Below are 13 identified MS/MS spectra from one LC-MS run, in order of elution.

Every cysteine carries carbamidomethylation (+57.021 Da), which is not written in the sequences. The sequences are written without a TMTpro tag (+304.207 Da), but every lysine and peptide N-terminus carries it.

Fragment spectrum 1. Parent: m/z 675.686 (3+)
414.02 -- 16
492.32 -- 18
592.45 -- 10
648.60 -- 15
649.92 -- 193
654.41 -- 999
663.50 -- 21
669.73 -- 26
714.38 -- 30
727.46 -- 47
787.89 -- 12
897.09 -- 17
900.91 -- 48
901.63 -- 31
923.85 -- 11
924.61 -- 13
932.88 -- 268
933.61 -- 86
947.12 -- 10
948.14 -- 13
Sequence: YTREESIDEM[+15.9949]K (prob. 0.90)
Protein match: Bacterioferritin (bfr, A0A5P2D6Z1)
Neutral mass: 2024.036 Da
Marked peaks: [(649.92, "b8(2+)"), (669.73, "precursor-H2O(3+)"), (714.38, "b9(2+)"), (727.46, "y3")]

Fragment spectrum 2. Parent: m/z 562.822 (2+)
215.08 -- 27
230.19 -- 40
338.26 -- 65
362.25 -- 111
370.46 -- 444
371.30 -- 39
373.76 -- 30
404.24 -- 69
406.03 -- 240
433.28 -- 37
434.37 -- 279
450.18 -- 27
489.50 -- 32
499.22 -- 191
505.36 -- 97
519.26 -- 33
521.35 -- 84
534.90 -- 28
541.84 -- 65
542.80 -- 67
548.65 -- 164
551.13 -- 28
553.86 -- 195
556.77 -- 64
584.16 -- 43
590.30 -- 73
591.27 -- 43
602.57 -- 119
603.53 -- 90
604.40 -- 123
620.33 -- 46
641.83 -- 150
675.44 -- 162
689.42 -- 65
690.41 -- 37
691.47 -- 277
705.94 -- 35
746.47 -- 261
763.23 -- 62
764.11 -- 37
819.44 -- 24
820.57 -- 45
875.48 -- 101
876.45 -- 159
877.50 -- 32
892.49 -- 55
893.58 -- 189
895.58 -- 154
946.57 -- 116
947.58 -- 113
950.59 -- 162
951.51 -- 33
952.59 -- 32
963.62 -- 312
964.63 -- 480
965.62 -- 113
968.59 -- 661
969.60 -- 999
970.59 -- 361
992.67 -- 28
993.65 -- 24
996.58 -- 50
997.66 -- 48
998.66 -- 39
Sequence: EAVAAFGR (prob. 0.99)
Neutral mass: 1123.629 Da
Marked peaks: [(215.08, "y2-NH3"), (362.25, "y3-NH3"), (433.28, "y4-NH3"), (434.37, "b1"), (505.36, "b2"), (521.35, "y5"), (553.86, "precursor-H2O(2+)"), (604.40, "b3"), (620.33, "y6"), (675.44, "b4"), (691.47, "y7"), (746.47, "b5"), (875.48, "b6-H2O"), (893.58, "b6"), (950.59, "b7"), (951.51, "b7 isotope")]

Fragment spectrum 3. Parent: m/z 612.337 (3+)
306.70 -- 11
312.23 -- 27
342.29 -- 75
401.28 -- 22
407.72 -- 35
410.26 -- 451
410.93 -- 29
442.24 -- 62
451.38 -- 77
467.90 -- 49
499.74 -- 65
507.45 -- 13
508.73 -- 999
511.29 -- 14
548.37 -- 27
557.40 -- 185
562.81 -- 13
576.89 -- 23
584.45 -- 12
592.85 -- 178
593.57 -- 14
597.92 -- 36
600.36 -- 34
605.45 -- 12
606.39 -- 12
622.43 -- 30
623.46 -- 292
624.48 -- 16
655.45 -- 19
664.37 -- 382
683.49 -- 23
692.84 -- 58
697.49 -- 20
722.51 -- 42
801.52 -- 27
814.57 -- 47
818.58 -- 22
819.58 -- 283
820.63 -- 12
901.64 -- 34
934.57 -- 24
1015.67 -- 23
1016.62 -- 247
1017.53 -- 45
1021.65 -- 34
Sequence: HGLAMSDPVDGK (prob. 0.99)
Neutral mass: 1833.989 Da
Marked peaks: [(342.29, "b4(2+)"), (410.26, "y5(2+)"), (467.90, "y6(2+)"), (508.73, "b7(2+)"), (548.37, "b8-H2O(2+)"), (557.40, "b8(2+)"), (576.89, "y8(2+)"), (597.92, "b9-H2O(2+)"), (623.46, "y3"), (624.48, "y3 isotope"), (664.37, "b10(2+)"), (683.49, "b4"), (722.51, "y4"), (801.52, "y5-H2O"), (814.57, "b5"), (819.58, "y5"), (820.63, "y5 isotope"), (901.64, "b6"), (934.57, "y6"), (1016.62, "b7"), (1017.53, "b7 isotope"), (1021.65, "y7")]

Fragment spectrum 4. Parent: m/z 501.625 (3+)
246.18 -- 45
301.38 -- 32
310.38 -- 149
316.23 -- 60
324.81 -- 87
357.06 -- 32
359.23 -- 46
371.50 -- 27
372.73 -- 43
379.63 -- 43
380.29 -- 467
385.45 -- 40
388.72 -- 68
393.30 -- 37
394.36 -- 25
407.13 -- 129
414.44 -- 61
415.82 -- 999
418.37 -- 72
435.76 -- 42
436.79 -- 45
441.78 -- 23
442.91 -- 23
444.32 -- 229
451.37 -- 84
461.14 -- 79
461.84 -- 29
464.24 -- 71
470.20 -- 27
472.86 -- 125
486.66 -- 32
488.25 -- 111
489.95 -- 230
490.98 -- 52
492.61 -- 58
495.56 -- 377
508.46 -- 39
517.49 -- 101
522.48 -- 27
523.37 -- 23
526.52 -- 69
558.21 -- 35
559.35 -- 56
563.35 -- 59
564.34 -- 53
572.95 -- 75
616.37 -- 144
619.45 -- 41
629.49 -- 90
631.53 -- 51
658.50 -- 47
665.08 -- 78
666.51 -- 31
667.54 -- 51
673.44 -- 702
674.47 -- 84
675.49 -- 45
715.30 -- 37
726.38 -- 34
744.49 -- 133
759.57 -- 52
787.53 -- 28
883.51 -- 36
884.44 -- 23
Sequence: IVNQAGGAELAR (prob. 0.99)
Protein match: TerD family protein (DEJ46_17835, A0A5P2ARK5)
Neutral mass: 1501.853 Da
Marked peaks: [(246.18, "y2"), (359.23, "y3"), (372.73, "y8(2+)"), (380.29, "b4(2+)"), (415.82, "b5(2+)"), (418.37, "b1"), (436.79, "y9(2+)"), (444.32, "b6(2+)"), (472.86, "b7(2+)"), (488.25, "y4"), (495.56, "precursor-H2O(3+)"), (517.49, "b2"), (559.35, "y5"), (616.37, "y6"), (629.49, "b10(2+)"), (631.53, "b3"), (673.44, "y7"), (674.47, "y7 isotope"), (744.49, "y8"), (759.57, "b4")]

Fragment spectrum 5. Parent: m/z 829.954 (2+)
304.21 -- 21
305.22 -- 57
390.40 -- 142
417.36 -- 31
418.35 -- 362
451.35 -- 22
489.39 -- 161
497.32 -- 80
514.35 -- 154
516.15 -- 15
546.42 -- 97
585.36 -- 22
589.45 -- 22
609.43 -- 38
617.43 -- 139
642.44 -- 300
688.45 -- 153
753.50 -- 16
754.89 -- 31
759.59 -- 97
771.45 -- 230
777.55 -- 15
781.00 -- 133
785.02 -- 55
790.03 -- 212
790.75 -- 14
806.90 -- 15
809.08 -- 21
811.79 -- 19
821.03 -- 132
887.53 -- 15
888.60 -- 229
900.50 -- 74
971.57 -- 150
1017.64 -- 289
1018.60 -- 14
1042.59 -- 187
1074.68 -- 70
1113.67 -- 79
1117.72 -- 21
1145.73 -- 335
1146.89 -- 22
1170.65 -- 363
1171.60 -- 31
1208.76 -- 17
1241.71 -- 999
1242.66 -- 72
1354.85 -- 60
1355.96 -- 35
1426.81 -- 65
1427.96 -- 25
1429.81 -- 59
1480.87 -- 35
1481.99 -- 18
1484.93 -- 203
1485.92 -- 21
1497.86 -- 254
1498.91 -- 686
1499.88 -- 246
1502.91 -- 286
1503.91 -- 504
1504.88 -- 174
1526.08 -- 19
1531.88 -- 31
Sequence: IAGAAAEEGAPLER (prob. 0.99)
Protein match: phosphoenolpyruvate--glycerone phosphotransferase (dhaK, A0A5P2DDU2)
Neutral mass: 1657.893 Da
Marked peaks: [(304.21, "y2"), (390.40, "a1"), (417.36, "y3"), (418.35, "b1"), (489.39, "b2"), (497.32, "y4-NH3"), (514.35, "y4"), (546.42, "b3"), (585.36, "y5"), (589.45, "a4"), (617.43, "b4"), (642.44, "y6"), (688.45, "b5"), (753.50, "y7-H2O"), (759.59, "b6"), (771.45, "y7"), (821.03, "precursor-H2O(2+)"), (888.60, "b7"), (900.50, "y8"), (971.57, "y9"), (1017.64, "b8"), (1018.60, "b8 isotope"), (1042.59, "y10"), (1074.68, "b9"), (1113.67, "y11"), (1117.72, "a10"), (1145.73, "b10"), (1146.89, "b10 isotope"), (1170.65, "y12"), (1171.60, "y12 isotope"), (1241.71, "y13"), (1484.93, "b13"), (1485.92, "b13 isotope")]

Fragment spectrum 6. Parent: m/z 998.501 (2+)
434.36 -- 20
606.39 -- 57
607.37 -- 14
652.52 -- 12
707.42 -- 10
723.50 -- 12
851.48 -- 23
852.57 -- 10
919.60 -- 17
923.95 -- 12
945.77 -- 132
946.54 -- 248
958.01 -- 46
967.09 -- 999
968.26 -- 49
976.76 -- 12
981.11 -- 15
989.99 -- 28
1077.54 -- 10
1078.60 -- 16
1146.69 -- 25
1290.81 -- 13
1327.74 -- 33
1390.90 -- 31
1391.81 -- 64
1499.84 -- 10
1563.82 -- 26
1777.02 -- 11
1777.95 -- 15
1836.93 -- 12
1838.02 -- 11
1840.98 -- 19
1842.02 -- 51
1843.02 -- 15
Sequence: EGDTGSPEVQVAM[+15.9949]LSR (prob. 0.90)
Protein match: Small ribosomal subunit protein uS15 (rpsO, A0A5P2AMI3)
Neutral mass: 1994.987 Da
Marked peaks: [(434.36, "b1"), (606.39, "b3"), (607.37, "b3 isotope"), (707.42, "b4"), (851.48, "b6"), (852.57, "b6 isotope"), (1077.54, "b8"), (1390.90, "y13")]

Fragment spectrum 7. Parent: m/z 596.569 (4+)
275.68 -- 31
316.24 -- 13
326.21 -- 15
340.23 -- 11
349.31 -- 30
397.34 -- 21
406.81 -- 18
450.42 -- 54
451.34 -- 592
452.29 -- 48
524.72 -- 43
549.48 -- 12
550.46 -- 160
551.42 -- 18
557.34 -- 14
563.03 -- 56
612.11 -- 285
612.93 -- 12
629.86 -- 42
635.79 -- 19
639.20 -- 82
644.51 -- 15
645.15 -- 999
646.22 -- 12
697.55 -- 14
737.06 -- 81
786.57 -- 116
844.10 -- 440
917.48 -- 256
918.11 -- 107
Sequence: NPYNPSHETGAVDFVK (prob. 0.90)
Protein match: Serine protease (DEJ46_26290, A0A5P2AVL0)
Neutral mass: 2382.247 Da
Marked peaks: [(275.68, "y2(2+)"), (349.31, "y3(2+)"), (397.34, "b4(2+)"), (451.34, "y1"), (452.29, "y1 isotope"), (550.46, "y2"), (551.42, "y2 isotope"), (737.06, "b11(2+)"), (786.57, "b12(2+)"), (844.10, "b13(2+)"), (917.48, "b14(2+)")]

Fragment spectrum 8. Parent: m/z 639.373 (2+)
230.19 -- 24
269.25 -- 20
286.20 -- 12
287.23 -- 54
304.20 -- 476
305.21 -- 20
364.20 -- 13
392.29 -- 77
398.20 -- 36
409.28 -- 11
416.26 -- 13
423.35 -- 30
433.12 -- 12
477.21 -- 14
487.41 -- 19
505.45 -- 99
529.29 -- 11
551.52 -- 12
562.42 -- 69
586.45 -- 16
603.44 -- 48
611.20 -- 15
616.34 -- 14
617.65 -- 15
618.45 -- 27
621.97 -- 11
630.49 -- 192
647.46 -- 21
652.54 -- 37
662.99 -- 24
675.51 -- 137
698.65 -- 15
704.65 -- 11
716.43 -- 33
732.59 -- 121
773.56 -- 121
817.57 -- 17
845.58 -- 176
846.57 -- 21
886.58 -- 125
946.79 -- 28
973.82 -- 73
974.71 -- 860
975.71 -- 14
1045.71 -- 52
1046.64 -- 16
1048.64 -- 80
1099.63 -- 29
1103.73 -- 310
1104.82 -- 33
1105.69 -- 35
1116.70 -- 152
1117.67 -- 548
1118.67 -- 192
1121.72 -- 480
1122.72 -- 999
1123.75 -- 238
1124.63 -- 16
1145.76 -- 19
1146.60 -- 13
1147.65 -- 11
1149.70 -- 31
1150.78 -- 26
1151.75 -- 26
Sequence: SLGLGLEER (prob. 0.99)
Protein match: glycerophosphodiester phosphodiesterase (DEJ46_32240, A0A5P2B244)
Neutral mass: 1276.731 Da
Marked peaks: [(287.23, "y2-NH3"), (304.20, "y2"), (392.29, "b1"), (505.45, "b2"), (562.42, "b3"), (603.44, "y5"), (630.49, "precursor-H2O(2+)"), (647.46, "a4"), (675.51, "b4"), (716.43, "y6"), (732.59, "b5"), (773.56, "y7"), (845.58, "b6"), (846.57, "b6 isotope"), (886.58, "y8"), (974.71, "b7"), (975.71, "b7 isotope"), (1103.73, "b8"), (1104.82, "b8 isotope")]

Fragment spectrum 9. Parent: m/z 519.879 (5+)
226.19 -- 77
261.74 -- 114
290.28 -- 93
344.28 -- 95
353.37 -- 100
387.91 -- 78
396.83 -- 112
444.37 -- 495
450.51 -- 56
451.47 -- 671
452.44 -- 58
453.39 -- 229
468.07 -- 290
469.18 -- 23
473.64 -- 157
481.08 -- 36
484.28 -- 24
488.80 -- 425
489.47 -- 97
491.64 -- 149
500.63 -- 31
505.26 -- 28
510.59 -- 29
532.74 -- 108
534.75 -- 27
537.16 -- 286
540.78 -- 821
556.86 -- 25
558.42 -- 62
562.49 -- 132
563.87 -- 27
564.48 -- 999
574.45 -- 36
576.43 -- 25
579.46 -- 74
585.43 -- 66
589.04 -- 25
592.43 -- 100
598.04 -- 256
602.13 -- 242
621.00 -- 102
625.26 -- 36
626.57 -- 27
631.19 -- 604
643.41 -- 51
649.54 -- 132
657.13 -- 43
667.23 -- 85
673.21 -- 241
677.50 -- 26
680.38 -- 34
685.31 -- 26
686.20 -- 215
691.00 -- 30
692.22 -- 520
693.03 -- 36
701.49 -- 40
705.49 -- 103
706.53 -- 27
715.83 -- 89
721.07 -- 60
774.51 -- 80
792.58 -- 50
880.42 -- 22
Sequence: GETLSIAFAGEGQHQDAGAK (prob. 0.99)
Protein match: Fe-S cluster assembly protein SufB (sufB, A0A5P2AX96)
Neutral mass: 2594.359 Da
Marked peaks: [(261.74, "y2(2+)"), (290.28, "y3(2+)"), (451.47, "y1"), (452.44, "y1 isotope"), (468.07, "y11(3+)"), (540.78, "y13(3+)"), (562.49, "y3-NH3 or b8(2+)"), (564.48, "a3 or y14(3+)"), (574.45, "b3-H2O"), (579.46, "y3"), (592.43, "b3"), (598.04, "b9(2+)"), (626.57, "b10(2+)"), (631.19, "y16(3+)"), (673.21, "y10(2+)"), (691.00, "b11(2+)"), (701.49, "y11(2+)"), (705.49, "b4"), (706.53, "b4 isotope"), (792.58, "b5")]

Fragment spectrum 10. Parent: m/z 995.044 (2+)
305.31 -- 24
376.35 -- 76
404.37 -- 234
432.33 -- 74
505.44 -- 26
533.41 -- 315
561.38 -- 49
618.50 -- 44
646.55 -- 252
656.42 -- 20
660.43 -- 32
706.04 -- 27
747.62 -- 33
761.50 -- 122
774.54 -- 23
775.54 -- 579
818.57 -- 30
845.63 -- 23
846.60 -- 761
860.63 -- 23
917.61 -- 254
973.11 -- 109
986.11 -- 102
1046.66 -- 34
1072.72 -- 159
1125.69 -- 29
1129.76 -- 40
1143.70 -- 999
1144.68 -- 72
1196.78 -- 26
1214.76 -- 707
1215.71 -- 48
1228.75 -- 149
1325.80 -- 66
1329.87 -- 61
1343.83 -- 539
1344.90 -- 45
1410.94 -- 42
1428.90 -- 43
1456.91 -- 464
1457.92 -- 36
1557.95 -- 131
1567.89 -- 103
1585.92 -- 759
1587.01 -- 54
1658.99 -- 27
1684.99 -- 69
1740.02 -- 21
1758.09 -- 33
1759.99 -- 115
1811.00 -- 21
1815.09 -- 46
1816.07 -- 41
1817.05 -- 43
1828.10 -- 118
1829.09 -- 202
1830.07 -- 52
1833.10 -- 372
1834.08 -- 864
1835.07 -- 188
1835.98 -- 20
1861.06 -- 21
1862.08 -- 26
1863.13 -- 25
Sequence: VEIEAPEGVTVETVGR (prob. 0.99)
Protein match: Fe-S cluster assembly protein SufD (sufD, A0A5P2AXJ1)
Neutral mass: 1988.073 Da
Marked peaks: [(376.35, "a1"), (404.37, "b1"), (432.33, "y4"), (505.44, "a2"), (533.41, "b2"), (561.38, "y5"), (618.50, "a3"), (646.55, "b3"), (660.43, "y6"), (747.62, "a4"), (761.50, "y7"), (775.54, "b4"), (818.57, "a5"), (846.60, "b5"), (860.63, "y8"), (917.61, "y9"), (986.11, "precursor-H2O(2+)"), (1046.66, "y10"), (1072.72, "b7"), (1125.69, "y11-H2O"), (1129.76, "b8"), (1143.70, "y11"), (1144.68, "y11 isotope"), (1196.78, "y12-H2O"), (1214.76, "y12"), (1215.71, "y12 isotope"), (1228.75, "b9"), (1325.80, "y13-H2O"), (1329.87, "b10"), (1343.83, "y13"), (1344.90, "y13 isotope"), (1410.94, "b11-H2O"), (1428.90, "b11"), (1456.91, "y14"), (1457.92, "y14 isotope"), (1557.95, "b12"), (1567.89, "y15-H2O"), (1585.92, "y15"), (1587.01, "y15 isotope"), (1658.99, "b13"), (1740.02, "b14-H2O"), (1758.09, "b14"), (1815.09, "b15"), (1816.07, "b15 isotope")]

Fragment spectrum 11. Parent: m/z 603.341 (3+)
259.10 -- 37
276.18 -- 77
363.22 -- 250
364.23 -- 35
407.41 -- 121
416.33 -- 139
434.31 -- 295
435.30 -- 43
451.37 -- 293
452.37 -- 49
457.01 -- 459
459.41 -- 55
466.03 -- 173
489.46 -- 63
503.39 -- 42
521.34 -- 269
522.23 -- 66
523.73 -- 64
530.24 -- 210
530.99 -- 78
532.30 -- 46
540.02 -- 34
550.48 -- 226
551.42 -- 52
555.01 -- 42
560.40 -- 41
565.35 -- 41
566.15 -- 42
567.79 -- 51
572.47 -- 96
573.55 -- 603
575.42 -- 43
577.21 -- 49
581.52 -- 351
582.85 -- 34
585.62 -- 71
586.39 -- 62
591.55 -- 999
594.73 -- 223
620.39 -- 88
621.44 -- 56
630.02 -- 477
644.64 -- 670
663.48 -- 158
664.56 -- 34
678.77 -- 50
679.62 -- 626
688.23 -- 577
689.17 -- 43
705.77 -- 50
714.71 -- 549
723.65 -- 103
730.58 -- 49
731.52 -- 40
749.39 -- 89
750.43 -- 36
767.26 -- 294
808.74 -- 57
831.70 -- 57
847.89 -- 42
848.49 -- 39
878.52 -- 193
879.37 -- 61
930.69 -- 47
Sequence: IAAGLTVEEVSASTR (prob. 0.90)
Protein match: DUF4115 domain-containing protein (DEJ46_10545, A0A5P2ANR2)
Neutral mass: 1807.001 Da
Marked peaks: [(276.18, "y2"), (363.22, "y3"), (364.23, "y3 isotope"), (416.33, "y4-H2O or b6(2+)"), (434.31, "y4"), (435.30, "y4 isotope"), (457.01, "b7-H2O(2+)"), (466.03, "b7(2+)"), (503.39, "y5-H2O"), (521.34, "y5"), (522.23, "y5 isotope"), (530.24, "b8(2+)"), (540.02, "y10(2+)"), (560.40, "b3"), (594.73, "b9(2+)"), (620.39, "y6"), (644.64, "b10(2+)"), (688.23, "b11(2+)"), (714.71, "b12-H2O(2+)"), (723.65, "b12(2+)"), (730.58, "b5"), (749.39, "y7"), (750.43, "y7 isotope"), (767.26, "b13(2+)"), (831.70, "b6"), (878.52, "y8"), (879.37, "y8 isotope"), (930.69, "b7")]

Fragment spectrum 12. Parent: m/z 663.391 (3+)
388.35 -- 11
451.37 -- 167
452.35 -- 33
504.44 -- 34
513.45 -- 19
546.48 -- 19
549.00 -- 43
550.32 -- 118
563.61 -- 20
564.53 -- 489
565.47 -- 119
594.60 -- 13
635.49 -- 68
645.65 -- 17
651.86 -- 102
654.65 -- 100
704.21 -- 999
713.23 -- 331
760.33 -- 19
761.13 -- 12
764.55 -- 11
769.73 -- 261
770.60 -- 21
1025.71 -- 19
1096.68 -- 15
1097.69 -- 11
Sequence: EYELSVAQTVLK (prob. 0.90)
Neutral mass: 1987.151 Da
Marked peaks: [(451.37, "y1"), (452.35, "y1 isotope"), (504.44, "b6-H2O(2+)"), (549.00, "b7(2+)"), (564.53, "y2"), (565.47, "y2 isotope"), (654.65, "b9-H2O(2+)"), (704.21, "b10-H2O(2+)"), (713.23, "b10(2+)"), (764.55, "y4"), (769.73, "b11(2+)"), (1025.71, "b6"), (1096.68, "b7"), (1097.69, "b7 isotope")]

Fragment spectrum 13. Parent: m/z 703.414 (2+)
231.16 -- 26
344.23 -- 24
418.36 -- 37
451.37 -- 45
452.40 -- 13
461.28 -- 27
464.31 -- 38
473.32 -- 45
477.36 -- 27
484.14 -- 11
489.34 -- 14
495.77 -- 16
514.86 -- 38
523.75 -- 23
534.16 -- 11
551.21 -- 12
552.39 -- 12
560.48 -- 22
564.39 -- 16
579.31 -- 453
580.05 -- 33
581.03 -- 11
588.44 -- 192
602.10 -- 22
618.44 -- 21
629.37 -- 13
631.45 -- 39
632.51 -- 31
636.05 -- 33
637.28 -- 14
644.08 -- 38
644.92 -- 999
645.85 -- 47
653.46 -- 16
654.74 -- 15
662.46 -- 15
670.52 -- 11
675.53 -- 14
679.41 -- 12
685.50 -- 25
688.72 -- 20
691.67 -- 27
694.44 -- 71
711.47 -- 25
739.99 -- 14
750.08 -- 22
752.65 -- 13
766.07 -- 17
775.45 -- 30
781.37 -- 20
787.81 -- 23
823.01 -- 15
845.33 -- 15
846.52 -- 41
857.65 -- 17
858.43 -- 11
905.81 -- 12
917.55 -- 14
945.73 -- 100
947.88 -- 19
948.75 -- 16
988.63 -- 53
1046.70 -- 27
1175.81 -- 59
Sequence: IAAAGGTVTELV (prob. 0.90)
Protein match: Large ribosomal subunit protein uL15 (rplO, A0A5P2DPP4)
Neutral mass: 1404.813 Da
Marked peaks: [(231.16, "y2"), (418.36, "b1"), (461.28, "y4"), (588.44, "b10(2+)"), (631.45, "b4"), (694.44, "precursor-H2O(2+)"), (775.45, "y8"), (945.73, "b8"), (988.63, "y11"), (1046.70, "b9"), (1175.81, "b10")]

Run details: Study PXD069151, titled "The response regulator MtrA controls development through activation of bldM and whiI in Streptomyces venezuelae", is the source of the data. Organism(s): Streptomyces venezuelae. Experimental condition: strain: NRRL B-65442; material: mycelium from agar colonies; time: 5 days; mixed channels: wild type and mtrA deletion, each on MYM agar and R2YE agar; genome: NZ_CP018074.1. Protease used: trypsin. Run on Orbitrap Eclipse, fragmented with CID. Expect fragment mass errors of up to 0.5 m/z.